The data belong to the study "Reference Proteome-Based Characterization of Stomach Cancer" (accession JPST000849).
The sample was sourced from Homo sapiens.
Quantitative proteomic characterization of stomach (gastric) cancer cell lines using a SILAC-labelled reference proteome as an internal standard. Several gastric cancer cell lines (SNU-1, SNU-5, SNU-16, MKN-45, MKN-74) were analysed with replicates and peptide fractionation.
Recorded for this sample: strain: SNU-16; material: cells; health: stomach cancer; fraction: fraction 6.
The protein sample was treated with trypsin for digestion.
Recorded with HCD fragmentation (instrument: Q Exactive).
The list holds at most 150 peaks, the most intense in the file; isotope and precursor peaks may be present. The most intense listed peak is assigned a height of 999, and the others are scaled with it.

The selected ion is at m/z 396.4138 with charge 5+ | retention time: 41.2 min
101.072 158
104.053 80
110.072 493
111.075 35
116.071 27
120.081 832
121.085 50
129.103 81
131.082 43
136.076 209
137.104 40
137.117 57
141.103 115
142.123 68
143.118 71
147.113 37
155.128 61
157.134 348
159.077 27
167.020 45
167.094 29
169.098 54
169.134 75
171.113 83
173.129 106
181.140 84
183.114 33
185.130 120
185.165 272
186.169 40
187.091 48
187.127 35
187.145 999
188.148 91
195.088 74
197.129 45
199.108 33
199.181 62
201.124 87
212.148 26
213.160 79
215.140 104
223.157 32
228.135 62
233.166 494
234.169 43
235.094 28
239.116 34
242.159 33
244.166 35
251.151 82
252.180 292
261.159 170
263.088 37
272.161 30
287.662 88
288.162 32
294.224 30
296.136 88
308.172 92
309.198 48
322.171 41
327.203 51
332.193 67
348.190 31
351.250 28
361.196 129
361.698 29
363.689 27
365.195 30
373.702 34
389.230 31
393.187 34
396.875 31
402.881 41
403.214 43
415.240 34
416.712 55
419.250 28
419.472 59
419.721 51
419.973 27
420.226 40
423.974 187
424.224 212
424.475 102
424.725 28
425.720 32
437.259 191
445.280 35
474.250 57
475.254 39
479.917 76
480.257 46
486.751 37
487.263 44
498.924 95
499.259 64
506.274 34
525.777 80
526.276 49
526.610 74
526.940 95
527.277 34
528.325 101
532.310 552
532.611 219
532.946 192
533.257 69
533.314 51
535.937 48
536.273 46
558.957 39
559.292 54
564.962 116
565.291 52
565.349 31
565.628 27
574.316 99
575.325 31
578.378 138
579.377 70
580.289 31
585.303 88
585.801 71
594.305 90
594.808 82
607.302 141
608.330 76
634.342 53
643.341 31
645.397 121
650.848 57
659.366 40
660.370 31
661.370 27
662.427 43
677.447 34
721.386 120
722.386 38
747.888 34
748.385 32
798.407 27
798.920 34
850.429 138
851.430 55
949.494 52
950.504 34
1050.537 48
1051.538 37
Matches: {"TIAPTGHLHTVEFHQQR[Label:13C(6)]": "99%"}
Molecular formula: C81[13C]6H134N28O25
Bond coverage: 15 of 16
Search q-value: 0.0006
Protein: tRNA (adenine(58)-N(1))-methyltransferase catalytic subunit TRMT61A (TRMT61A, Q96FX7)
Protein positions: 124-140
Organism: Homo sapiens
Order taken from the database: T1-I2
Marked peaks:
181.140  y1
309.198  y2
437.259  y3
574.316  y4
287.662  y4^2+
721.386  y5
361.196  y5^2+
850.429  y6
425.720  y6^2+
949.494  y7
1050.537  y8
525.777  y8^2+
594.305  y9^2+
650.848  y10^2+
479.917  y11^3+
747.888  y12^2+
498.924  y12^3+
798.407  y13^2+
532.611  y13^3+
564.962  y14^3+
215.140  b2
419.250  y3-H2O
416.712  y6-H2O^2+
585.303  y9-H2O^2+
197.129  b2-H2O
506.274  b10-H2O^2+
187.145  a2
296.136  int TGH
308.172  int GHL
393.187  int PTGH
101.072  immonium Q
110.072  immonium H
120.081  immonium F
111.075  immonium H isotope
121.085  immonium F isotope
188.148  a2 isotope
288.162  y4^2+ isotope
361.698  y5^2+ isotope
499.259  y12^3+ isotope
526.276  y8^2+ isotope
532.946  y13^3+ isotope
565.291  y14^3+ isotope
565.628  y14^3+ 2nd isotope
585.801  y9-H2O^2+ isotope
594.808  y9^2+ isotope
722.386  y5 isotope
748.385  y12^2+ isotope
851.430  y6 isotope
950.504  y7 isotope
1051.538  y8 isotope